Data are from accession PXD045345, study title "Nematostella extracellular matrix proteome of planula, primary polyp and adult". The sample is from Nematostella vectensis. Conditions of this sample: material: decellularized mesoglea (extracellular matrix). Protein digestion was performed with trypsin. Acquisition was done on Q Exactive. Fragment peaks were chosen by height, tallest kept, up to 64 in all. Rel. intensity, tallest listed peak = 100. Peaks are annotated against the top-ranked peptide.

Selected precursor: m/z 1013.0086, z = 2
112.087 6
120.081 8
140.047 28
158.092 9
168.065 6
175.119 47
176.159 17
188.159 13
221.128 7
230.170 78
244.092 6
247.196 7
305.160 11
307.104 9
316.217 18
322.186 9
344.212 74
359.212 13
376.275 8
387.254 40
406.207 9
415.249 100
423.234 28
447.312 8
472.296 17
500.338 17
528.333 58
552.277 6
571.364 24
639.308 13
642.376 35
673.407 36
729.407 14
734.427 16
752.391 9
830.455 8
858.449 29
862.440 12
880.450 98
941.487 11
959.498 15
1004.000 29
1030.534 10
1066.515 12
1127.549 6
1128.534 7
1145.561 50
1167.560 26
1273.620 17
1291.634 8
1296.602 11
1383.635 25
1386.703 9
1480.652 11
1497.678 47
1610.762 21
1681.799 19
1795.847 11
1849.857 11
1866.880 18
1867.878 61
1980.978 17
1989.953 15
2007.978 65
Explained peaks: 175.12 = y1 +R, 322.19 = y2 +F, 423.23 = y3 +T, 552.28 = y4 +E, 639.31 = y5 +S, 752.39 = y6 +L, 880.45 = y7 +Q, 1066.52 = y9 +AD, 1167.56 = y10 +T, 1296.60 = y11 +E, 1383.64 = y12 +S, 1497.68 = y13 +N, 1610.76 = y14 +I, 1681.80 = y15 +A, 344.21 = b1 +[TMT6plex]-N, 415.25 = b2 +A, 528.33 = b3 +I, 642.38 = b4 +N, 729.41 = b5 +S, 858.45 = b6 +E, 959.50 = b7 +T, 1030.53 = b8 +A, 1145.56 = b9 +D, 1273.62 = b10 +Q, 1386.70 = b11 +L, 158.09 = y1-NH3, 305.16 = y2-NH3, 406.21 = y3-NH3, 862.44 = y7-H2O, 1480.65 = y13-NH3, 941.49 = b7-H2O, 1127.55 = b9-H2O, 1128.53 = b9-NH3, 316.22 = a1, 387.25 = a2, 500.34 = a3, 830.46 = a6, 1004.00 = prec-H2O(2+), 244.09 = DQ internal, 112.09 = imm(R-NH3), 120.08 = imm(F), 230.17 = intact tag
Proposed peptides:
#1 [TMT6plex]-NAINSETADQLSETFR 0.99
Modifications: a TMT 6/10/11-plex tag on the N-terminus; Chemical formula: C82[13C]4H138N23[15N]O32; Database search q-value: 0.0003; Source protein: Uncharacterized protein (NEMVEDRAFT_v1g175175, A7SWZ6); Organism: Nematostella vectensis; Precursor neutral mass: 2024.003 Da; Order taken from the database: none